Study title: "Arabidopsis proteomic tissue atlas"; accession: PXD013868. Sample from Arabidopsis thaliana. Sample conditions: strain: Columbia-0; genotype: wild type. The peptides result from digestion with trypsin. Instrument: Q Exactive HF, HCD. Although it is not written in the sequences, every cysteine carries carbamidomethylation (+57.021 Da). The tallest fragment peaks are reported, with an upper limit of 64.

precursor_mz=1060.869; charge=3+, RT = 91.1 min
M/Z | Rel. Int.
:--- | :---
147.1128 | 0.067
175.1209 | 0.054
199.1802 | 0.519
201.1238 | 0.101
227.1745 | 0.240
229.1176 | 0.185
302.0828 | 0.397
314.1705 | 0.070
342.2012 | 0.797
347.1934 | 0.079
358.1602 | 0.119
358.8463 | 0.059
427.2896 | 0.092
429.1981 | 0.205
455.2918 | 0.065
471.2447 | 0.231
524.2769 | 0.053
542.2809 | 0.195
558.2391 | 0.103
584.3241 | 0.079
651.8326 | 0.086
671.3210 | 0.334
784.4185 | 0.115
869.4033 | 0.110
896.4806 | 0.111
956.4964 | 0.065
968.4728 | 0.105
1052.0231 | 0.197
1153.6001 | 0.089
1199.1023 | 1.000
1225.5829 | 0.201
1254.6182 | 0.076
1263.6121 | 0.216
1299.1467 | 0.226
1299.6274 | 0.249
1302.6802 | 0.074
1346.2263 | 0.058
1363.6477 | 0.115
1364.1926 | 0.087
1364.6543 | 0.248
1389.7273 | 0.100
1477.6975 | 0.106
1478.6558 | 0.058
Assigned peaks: 147.1128 [y1+ +K] | 347.1934 [y3+ +AE] | 1302.6802 [y12+] | 651.8326 [y12++] | 956.4964 [y18++] | 1199.1023 [y22++] | 1263.6121 [y23++ +E] | 1299.1467 [y24++ +A] | 1363.6477 [y25++ +E] | 1477.6975 [y27++ +DL] | 227.1745 [b2+ +LI] | 342.2012 [b3+ +D] | 455.2918 [b4+ +L] | 584.3241 [b5+ +E] | 784.4185 [b7+ +AE] | 1254.6182 [y23-H2O++] | 199.1802 [a2+] | 427.2896 [a4+] | 201.1238 [internal ID-CO] | 229.1176 [internal ID] | 314.1705 [internal LEA] | 358.1602 [internal DLE] | 429.1981 [internal DLEA] | 471.2447 [internal IDLE]
Candidate sequences:
1. LIDLEAEPCEVRPAVGEPAFNQVEAVAEK	fairly high, 90%
Mods: only the fixed ones
Theoretical neutral mass: 3179.5809 Da
Cleavages seen: 10 of 28
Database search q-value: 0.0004
Precursor neutral mass: 3179.585 Da